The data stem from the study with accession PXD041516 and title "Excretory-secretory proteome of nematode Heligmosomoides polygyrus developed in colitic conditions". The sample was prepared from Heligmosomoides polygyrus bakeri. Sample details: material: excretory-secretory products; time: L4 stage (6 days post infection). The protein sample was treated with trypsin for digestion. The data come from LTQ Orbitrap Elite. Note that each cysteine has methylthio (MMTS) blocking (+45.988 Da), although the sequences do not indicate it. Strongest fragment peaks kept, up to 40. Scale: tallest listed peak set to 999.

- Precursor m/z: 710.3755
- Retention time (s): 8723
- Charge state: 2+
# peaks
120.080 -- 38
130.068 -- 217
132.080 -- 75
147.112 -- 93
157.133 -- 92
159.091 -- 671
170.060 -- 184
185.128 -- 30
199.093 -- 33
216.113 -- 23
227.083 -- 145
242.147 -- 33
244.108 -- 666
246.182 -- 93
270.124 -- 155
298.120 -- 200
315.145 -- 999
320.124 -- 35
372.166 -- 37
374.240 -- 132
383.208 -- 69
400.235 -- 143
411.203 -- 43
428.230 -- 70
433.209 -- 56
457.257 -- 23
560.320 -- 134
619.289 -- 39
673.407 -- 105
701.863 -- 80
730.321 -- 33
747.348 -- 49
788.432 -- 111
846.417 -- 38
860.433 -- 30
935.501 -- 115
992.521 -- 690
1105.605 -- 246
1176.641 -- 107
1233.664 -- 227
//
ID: WGAIGFDLWQVK (0.99)
Mods: none | Species: Heligmosomoides polygyrus
Annotation: b3 315.145; y8 992.521; W immonium 159.091; b2 244.108; y9 1105.605; y11 1233.664; a4 400.235; y4 560.320; y3 374.240; y7 935.501; y6 788.432; y10 1176.641; y5 673.407; y1 147.112; y2 246.182; int(AI-CO) 157.133; prec-NH3(2+) 701.863; b4 428.230; int(IGFD) 433.209; b7 747.348; F immonium 120.080; int(GFD) 320.124; b8 860.433; int(AI) 185.128; a2 216.113